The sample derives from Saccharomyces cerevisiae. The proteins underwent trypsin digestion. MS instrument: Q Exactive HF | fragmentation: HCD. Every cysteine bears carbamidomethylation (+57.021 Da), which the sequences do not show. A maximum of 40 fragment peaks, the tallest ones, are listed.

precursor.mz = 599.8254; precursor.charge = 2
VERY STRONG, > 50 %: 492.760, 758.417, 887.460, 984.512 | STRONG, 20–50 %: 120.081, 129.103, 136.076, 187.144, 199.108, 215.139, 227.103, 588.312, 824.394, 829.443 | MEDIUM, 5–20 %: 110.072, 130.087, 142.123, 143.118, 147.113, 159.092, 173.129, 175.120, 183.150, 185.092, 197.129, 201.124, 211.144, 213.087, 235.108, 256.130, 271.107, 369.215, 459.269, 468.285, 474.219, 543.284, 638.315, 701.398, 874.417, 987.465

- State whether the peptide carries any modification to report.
  None.

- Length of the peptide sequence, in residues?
  Number of residues: 11.

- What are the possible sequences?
  ITPEGLENIGR, high

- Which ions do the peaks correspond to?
  492.760 y9++, 758.417 y7, 984.512 y9, 887.460 y8, 187.144 a2, 215.139 b2, 199.108 TP internal, 227.103 PE internal, 588.312 y5, 175.120 y1, 197.129 b2-H2O, 459.269 y4, 701.398 y6, 543.284 y10++

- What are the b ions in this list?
  b2.

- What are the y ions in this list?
  y1, y4, y5, y6, y7, y8, y9 and y10.

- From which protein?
  Histidine biosynthesis trifunctional protein (HIS4, P00815), residues 756 to 766.

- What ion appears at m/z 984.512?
  m/z 984.512 is due to y9, that is, the last 9 residues (PEGLENIGR), charge 1+.